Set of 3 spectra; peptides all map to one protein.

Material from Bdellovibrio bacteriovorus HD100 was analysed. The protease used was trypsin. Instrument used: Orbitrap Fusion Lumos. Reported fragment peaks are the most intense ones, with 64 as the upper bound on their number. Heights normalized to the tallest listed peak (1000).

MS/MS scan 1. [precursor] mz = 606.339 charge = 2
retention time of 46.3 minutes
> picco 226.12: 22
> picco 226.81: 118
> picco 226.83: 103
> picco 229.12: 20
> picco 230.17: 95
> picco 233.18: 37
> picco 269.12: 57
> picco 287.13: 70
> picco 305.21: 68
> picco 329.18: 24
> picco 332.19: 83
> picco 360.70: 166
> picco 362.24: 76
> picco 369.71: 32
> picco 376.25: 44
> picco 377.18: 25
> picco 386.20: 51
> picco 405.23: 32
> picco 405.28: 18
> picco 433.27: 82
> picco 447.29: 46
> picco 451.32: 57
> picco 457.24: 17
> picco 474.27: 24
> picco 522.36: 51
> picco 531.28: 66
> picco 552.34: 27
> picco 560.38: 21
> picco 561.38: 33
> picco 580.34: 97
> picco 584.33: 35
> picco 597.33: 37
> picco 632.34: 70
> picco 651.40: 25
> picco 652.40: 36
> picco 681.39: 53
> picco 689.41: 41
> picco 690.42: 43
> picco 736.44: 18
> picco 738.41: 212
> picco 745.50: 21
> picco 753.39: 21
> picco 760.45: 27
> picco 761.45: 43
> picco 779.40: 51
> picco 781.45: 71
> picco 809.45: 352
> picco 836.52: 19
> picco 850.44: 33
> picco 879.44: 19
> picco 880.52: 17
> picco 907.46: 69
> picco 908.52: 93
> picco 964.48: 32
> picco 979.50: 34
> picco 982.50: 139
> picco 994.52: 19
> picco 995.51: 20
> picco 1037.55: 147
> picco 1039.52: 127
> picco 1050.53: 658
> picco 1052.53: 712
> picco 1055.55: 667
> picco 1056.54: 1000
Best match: (tmtpro)-GAFTGAVER, firm
Fragment annotation: 474.27 (y4), 531.28 (y5), 632.34 (y6), 779.40 (y7), 850.44 (y8), 362.24 (b1), 433.27 (b2), 580.34 (b3), 681.39 (b4), 738.41 (b5), 809.45 (b6), 908.52 (b7), 1037.55 (b8), 287.13 (y2-NH3), 386.20 (y3-NH3), 457.24 (y4-NH3), 405.28 (a2), 552.34 (a3), 781.45 (a6), 880.52 (a7), 597.33 (precursor-H2O++), 329.18 (internal TGAV), 377.18 (internal AFTG), 305.21 (tag ion)

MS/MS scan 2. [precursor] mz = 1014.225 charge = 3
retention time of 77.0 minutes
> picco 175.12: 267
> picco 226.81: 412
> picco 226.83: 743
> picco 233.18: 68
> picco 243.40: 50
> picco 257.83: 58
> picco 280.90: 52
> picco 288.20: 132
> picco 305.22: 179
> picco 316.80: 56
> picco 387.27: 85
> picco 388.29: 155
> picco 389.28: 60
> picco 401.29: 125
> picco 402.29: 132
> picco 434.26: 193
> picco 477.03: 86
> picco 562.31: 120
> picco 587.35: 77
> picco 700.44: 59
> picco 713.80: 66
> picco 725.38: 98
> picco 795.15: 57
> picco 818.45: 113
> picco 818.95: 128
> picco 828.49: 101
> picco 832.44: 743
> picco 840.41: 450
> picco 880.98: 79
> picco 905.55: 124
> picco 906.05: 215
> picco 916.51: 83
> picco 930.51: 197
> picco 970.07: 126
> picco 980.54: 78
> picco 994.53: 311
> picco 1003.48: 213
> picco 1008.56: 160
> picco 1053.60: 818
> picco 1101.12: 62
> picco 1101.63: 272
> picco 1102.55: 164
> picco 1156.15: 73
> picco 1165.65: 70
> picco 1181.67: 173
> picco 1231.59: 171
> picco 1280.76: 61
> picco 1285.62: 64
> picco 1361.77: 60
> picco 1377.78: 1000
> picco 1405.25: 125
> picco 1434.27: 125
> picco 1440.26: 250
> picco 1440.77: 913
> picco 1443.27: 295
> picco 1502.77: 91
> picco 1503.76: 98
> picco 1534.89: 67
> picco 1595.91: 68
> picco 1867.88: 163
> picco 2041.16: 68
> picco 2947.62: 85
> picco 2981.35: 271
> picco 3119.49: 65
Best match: (tmtpro)-EGAYDYVEK(tmtpro)PVQPQQLAEIVR, firm
Fragment annotation: 175.12 (y1), 387.27 (y3), 587.35 (y5), 700.44 (y6), 828.49 (y7), 1053.60 (y9), 1181.67 (y10), 1280.76 (y11), 1377.78 (y12), 905.55 (y13++), 970.07 (y14++), 1101.12 (y16++), 434.26 (b1), 562.31 (b3), 725.38 (b4), 840.41 (b5), 1003.48 (b6), 1102.55 (b7), 1231.59 (b8), 832.44 (b9++), 880.98 (b10++), 930.51 (b11++), 994.53 (b12++), 1008.56 (precursor-NH3+++), 305.22 (tag ion), 906.05 (y13++ isotope)

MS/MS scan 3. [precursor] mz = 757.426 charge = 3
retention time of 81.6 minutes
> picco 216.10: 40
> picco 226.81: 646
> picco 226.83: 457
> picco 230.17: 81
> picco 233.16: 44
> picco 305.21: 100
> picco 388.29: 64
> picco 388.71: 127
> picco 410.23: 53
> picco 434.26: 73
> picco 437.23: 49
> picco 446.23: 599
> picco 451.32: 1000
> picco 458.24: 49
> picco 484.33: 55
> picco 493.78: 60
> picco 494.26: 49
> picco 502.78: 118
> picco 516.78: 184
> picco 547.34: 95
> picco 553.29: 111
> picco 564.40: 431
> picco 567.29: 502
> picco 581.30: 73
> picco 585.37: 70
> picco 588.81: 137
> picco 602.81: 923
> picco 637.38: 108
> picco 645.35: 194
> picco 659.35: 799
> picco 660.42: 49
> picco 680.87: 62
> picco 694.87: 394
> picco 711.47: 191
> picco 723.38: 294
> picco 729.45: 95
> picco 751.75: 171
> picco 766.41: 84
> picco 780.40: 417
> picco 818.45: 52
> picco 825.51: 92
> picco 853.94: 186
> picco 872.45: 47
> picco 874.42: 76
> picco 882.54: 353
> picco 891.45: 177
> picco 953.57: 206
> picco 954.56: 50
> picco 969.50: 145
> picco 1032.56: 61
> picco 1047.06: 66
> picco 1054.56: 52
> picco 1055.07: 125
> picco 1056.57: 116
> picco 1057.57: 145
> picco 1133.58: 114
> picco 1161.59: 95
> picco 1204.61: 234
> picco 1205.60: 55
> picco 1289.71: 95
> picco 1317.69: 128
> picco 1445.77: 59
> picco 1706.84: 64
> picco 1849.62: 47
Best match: (tmtpro)-ERADDIEALAGNFIK(tmtpro), firm
Fragment annotation: 451.32 (y1), 564.40 (y2), 711.47 (y3), 825.51 (y4), 882.54 (y5), 953.57 (y6), 434.26 (b1), 388.71 (b4++), 891.45 (b5), 446.23 (b5++), 1133.58 (b7), 567.29 (b7++), 1204.61 (b8), 602.81 (b8++), 1317.69 (b9), 659.35 (b9++), 694.87 (b10++), 1445.77 (b11), 723.38 (b11++), 780.40 (b12++), 1706.84 (b13), 853.94 (b13++), 874.42 (b5-NH3), 494.26 (b6-NH3++), 751.75 (precursor-NH3+++), 305.21 (tag ion)
Likely interfering peptide: (tmtpro)-ELLSQYDFPGDDTPIVR, 3+, precursor 757.06. Ions: 484.33 (y4), 547.34 (b2), 585.37 (y5), 872.45 (y8), 969.50 (y9)

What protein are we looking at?
Acetoacetate metabolism regulatory protein atoC (atoC, Q6MMW8).

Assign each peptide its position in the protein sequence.
EGAYDYVEKPVQPQQLAEIVR (101-121), GAFTGAVER (223-231), ERADDIEALAGNFIK (321-335).

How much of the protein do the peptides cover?
They cover 10% of the protein, 45 of its 470 residues.